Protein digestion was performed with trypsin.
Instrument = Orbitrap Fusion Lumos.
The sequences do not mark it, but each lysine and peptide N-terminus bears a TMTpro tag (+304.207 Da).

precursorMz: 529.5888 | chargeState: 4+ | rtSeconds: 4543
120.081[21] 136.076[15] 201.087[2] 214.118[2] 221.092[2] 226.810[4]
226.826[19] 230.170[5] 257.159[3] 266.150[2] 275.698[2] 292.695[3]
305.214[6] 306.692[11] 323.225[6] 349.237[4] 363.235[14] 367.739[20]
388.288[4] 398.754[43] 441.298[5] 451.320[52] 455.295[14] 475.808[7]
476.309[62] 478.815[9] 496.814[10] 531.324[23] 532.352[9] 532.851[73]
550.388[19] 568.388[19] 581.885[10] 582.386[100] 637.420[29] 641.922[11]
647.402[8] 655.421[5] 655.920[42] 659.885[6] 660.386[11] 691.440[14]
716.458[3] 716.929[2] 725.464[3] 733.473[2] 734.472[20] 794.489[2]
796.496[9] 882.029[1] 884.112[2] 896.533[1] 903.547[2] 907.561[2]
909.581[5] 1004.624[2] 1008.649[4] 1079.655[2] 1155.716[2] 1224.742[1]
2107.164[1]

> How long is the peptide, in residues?
A total of 11 residues.

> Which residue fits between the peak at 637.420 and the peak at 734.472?
The residue matching the gap of 97.052 is proline (P), residue mass 97.053.

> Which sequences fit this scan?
{"KVDLVFAPSVK": "very high"}

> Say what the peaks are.
582.386 b5^2
532.851 b4^2
476.309 b3^2
451.320 y1
655.920 b6^2
637.420 y3
120.081 immonium F
367.739 y4^2
734.472 y4
550.388 y2
691.440 b7^2
647.402 b6-17^2
305.214 intact tag
716.458 y4-18
275.698 y2^2

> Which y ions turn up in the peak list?
y1, y2, y3 and y4.

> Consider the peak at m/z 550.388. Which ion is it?
m/z 550.388, ion y2, the last 2 residues (VK), charge 1+.

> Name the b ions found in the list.
b3, b4, b5, b6 and b7.

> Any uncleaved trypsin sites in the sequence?
1 missed, following K1.